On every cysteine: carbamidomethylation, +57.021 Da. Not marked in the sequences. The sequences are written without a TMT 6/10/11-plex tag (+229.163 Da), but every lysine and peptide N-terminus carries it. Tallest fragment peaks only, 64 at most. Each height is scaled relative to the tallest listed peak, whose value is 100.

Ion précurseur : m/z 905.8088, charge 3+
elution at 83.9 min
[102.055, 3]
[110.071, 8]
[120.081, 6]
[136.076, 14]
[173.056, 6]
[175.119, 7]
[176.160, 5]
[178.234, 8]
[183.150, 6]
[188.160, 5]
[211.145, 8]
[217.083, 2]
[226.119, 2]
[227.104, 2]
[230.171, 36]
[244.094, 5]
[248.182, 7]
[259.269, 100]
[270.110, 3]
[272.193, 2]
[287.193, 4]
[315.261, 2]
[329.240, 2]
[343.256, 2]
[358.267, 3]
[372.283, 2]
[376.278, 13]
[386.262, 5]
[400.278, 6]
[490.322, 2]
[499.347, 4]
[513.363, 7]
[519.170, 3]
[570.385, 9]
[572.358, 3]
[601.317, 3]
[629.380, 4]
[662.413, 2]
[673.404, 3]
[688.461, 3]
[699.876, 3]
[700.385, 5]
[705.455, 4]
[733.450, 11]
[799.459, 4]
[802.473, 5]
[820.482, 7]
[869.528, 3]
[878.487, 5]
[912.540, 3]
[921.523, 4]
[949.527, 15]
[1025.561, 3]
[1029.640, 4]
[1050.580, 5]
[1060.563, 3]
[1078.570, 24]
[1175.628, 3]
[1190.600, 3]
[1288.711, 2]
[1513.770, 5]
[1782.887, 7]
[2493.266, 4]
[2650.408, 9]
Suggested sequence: GVIYSEFIDREEDIM(ox)TGIVQR
Reliability: 0.90
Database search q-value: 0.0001 | Protein match: Transcription termination/antitermination protein NusA (nusA, P32727) | Location: 124-144 | Species: Bacillus subtilis | Neutral mass: 2714.405 Da | Order taken from the database: S5-E6, I8-D13, I14-M15, G17-Q20
Peak labels:
[102.055, 3] immonium E
[110.071, 8] ?
[120.081, 6] immonium F
[136.076, 14] immonium Y
[173.056, 6] ?
[175.119, 7] y1
[176.160, 5] ?
[178.234, 8] ?
[183.150, 6] ?
[188.160, 5] ?
[211.145, 8] ?
[217.083, 2] ?
[226.119, 2] ?
[227.104, 2] ?
[230.171, 36] intact tag
[244.094, 5] ?
[248.182, 7] ?
[259.269, 100] ?
[270.110, 3] ?
[272.193, 2] ?
[287.193, 4] b1
[315.261, 2] ?
[329.240, 2] ?
[343.256, 2] ?
[358.267, 3] a2
[372.283, 2] ?
[376.278, 13] ?
[386.262, 5] b2
[400.278, 6] ?
[490.322, 2] ?
[499.347, 4] b3
[513.363, 7] ?
[519.170, 3] ?
[570.385, 9] ?
[572.358, 3] y5
[601.317, 3] ?
[629.380, 4] ?
[662.413, 2] b4
[673.404, 3] y6
[688.461, 3] ?
[699.876, 3] ?
[700.385, 5] ?
[705.455, 4] ?
[733.450, 11] ?
[799.459, 4] ?
[802.473, 5] ?
[820.482, 7] ?
[869.528, 3] y8-CH4SO
[878.487, 5] b6
[912.540, 3] ?
[921.523, 4] ?
[949.527, 15] ?
[1025.561, 3] b7
[1029.640, 4] ?
[1050.580, 5] ?
[1060.563, 3] ?
[1078.570, 24] ?
[1175.628, 3] ?
[1190.600, 3] ?
[1288.711, 2] ?
[1513.770, 5] y13-CH4SO
[1782.887, 7] b13
[2493.266, 4] ?
[2650.408, 9] ?
Likely interfering peptide: EGANVVIVYLNEHQDAEETK, 3+, precursor 906.14. Ions: y1 376.278 | b4 601.317 | b5 700.385 | b6 799.459 | b7 912.540

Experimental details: The biological material was derived from Bacillus subtilis PY79. enzyme=trypsin. The instrument was Orbitrap Fusion.